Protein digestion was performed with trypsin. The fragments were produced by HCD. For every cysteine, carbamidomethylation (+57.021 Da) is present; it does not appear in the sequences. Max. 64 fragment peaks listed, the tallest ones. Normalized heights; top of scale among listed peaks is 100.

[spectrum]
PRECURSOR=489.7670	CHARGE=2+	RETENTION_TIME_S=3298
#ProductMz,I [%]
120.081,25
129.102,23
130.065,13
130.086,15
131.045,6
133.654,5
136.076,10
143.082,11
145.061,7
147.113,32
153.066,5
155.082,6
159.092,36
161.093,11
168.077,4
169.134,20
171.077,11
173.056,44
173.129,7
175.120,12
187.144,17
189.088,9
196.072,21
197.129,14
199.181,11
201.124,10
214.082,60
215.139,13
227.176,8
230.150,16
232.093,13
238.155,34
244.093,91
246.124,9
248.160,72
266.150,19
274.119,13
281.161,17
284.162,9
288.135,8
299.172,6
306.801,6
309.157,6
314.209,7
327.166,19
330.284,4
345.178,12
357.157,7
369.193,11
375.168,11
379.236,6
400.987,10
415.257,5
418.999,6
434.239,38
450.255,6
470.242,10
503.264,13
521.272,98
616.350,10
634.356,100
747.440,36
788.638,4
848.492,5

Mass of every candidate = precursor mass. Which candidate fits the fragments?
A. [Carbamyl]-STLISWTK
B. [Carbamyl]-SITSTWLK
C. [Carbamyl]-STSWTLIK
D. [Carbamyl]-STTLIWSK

Choice A, [Carbamyl]-STLISWTK.

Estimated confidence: secure
Ions assigned: 634.356 -> y5, 521.272 -> y4, 248.160 -> y2, 214.082 -> b2-H2O, 434.239 -> y3, 159.092 -> immonium W, 747.440 -> y6, 147.113 -> y1, 129.102 -> y1-H2O, 327.166 -> b3-H2O, 187.144 -> internal TL-CO, 230.150 -> y2-H2O, 130.086 -> y1-NH3, 197.129 -> internal TL-H2O, 215.139 -> internal TL, 274.119 -> internal SW, 232.093 -> b2, 503.264 -> y4-H2O, 345.178 -> b3, 199.181 -> internal LI-CO, 375.168 -> internal SWT, 201.124 -> internal IS, 616.350 -> y5-H2O, 246.124 -> internal SW-CO, 227.176 -> internal LI, 288.135 -> internal WT, 357.157 -> internal SWT-H2O, 314.209 -> internal LIS, 173.129 -> internal IS-CO, 131.045 -> b1, 415.257 -> internal TLIS, 848.492 -> y7